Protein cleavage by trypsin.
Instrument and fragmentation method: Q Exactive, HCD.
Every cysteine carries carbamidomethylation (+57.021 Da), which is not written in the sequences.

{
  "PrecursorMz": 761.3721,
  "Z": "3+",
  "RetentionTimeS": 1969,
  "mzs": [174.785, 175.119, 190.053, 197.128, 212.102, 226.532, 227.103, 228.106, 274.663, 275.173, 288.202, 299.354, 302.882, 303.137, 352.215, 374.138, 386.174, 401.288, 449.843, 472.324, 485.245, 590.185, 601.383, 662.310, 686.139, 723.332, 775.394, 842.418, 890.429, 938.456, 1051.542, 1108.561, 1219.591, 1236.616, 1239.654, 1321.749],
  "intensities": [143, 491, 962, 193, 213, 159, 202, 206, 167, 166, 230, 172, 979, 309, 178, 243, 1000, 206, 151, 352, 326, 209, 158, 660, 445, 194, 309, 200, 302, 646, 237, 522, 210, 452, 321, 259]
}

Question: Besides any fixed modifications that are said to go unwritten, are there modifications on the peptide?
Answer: Yes, acetylation on the N-terminus, oxidation on M1 and oxidation on M7.

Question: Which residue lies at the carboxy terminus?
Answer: R = arginine.

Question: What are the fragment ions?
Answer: {"175.119": "y1 +R", "662.310": "y6", "775.394": "y7 +I", "938.456": "y8 +Y", "1051.542": "y9 +L", "1108.561": "y10 +G", "1236.616": "y11 +Q", "890.429": "y16^2", "190.053": "b1 +(+42.01)-M(+15.99)", "303.137": "b2 +L", "1219.591": "y11-17", "386.174": "b3-18", "485.245": "b4-18", "197.128": "int VP", "227.103": "int PE", "374.138": "int PEM(+15.99)"}

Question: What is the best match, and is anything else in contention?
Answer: (+42.01)-M(+15.99)LTVPEM(+15.99)GLQGLYISSSPER 0.99